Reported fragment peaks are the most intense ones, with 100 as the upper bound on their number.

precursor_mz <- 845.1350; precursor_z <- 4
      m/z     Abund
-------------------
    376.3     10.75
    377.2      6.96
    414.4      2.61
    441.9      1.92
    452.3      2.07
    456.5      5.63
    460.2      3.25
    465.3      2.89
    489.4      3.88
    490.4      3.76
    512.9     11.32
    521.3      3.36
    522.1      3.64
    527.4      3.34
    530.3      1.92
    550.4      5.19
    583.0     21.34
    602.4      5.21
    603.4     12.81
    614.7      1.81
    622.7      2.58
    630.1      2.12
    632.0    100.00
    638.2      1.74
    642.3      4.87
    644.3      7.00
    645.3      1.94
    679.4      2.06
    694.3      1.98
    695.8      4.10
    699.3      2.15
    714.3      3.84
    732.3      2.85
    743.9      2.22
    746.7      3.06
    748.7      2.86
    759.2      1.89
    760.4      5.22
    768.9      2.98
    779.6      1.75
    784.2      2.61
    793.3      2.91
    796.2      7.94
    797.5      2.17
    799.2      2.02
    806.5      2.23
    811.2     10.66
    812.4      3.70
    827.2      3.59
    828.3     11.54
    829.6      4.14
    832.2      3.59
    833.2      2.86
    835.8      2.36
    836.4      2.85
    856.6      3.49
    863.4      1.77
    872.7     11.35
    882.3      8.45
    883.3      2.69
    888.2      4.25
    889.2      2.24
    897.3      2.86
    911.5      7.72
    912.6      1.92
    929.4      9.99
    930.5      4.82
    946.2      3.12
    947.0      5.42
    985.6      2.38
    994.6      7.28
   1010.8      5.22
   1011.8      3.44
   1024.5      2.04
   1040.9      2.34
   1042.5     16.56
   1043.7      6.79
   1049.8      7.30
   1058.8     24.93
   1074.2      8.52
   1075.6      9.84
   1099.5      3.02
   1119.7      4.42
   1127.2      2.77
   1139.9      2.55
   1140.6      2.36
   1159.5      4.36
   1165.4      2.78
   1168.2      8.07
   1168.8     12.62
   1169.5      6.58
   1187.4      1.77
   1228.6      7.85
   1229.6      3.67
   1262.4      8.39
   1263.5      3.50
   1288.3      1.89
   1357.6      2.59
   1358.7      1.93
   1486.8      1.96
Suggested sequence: (tmt)-LALDGETLGEEEQEDEQPPWAS(ph)PSPTSR
Probability correct: 95%
Lower-ranked matches: none found
Formula: C138[13C]4H219N35[15N]O57P; Precursor mass error: -2.3 ppm; Matched intensity: 57%; Bond coverage: 16 of 27; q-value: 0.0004; Organism: Homo sapiens
Peak labels: 632.0 is y11^2, 1058.8 is b17^2, 583.0 is y11-98^2 or y10^2, 1042.5 is b8, 1168.8 is y20^2, 828.3 is b6, 872.7 is b14^2, 811.2 is y7, 929.4 is b7, 1075.6 is y18^2, 882.3 is y8, 1262.4 is y11, 1228.6 is b10, 911.5 is b7-18, 644.3 is y6, 1043.7 is b8+i, 1010.8 is y17^2, 642.3 is b4, 930.5 is b7+i, 1229.6 is b10+i, 1263.5 is y11+i, 527.4 is b3, 460.2 is y4, 1099.5 is b9, 793.3 is y7-18, 1165.4 is y10, 883.3 is y8+i, 784.2 is y8-98, 1357.6 is b11, 1139.9 is y19^2, 699.3 is b5, 1024.5 is b8-18, 645.3 is y6+i, 1358.7 is b11+i, 912.6 is b7-18+i

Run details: The sample was sourced from Homo sapiens. Sample details: strain: HEK293T; material: cells; extract: phosphopeptide enrichment (Fe-NTA); fraction: 3. The proteins had been digested by trypsin. Recorded with CID fragmentation (instrument: Orbitrap Fusion Lumos). The fragment scans are low resolution (about ±0.5 m/z).